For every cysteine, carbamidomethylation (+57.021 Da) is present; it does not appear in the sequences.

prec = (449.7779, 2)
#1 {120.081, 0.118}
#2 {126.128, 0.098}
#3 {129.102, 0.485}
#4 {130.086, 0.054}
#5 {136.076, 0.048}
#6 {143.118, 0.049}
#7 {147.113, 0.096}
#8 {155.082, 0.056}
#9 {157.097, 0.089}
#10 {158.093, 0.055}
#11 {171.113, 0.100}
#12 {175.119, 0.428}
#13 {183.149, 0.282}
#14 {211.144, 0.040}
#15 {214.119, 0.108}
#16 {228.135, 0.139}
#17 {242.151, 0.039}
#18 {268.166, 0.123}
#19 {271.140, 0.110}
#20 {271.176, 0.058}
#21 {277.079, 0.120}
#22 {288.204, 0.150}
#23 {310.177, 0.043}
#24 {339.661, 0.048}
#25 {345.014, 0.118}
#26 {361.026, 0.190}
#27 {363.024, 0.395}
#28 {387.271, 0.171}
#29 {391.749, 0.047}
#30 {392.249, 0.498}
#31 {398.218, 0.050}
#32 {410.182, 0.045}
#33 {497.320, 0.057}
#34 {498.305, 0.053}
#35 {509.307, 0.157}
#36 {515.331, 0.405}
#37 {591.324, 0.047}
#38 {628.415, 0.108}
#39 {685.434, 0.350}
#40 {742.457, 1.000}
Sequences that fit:
#1 [Carbamyl]-LGGLQVLR - near certain, 99%
PTMs: carbamylation on the N-terminus; Formula: C39H71N13O11; Precursor mass error: +1.8 ppm; Bonds covered: 7 of 7; Protein match: Nucleotide exchange factor SIL1 (SIL1, Q9H173); Location: 310-317; Organism: Homo sapiens
Ion assignments: y1 175.119, y2 288.204, y3 387.271, y4 515.331, y5 628.415, y6 685.434, y7 742.457, b1 157.097, b2 214.119, b3 271.140, y1-NH3 158.093, y2-NH3 271.176, y4-H2O 497.320, y4-NH3 498.305, a1 129.102, int. GL-CO 143.118, int. GL 171.113, int. QV 228.135, int. LQ 242.151

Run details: The sample was obtained from Homo sapiens. The peptides come from proteins digested with trypsin. Note that fragmentation was by HCD.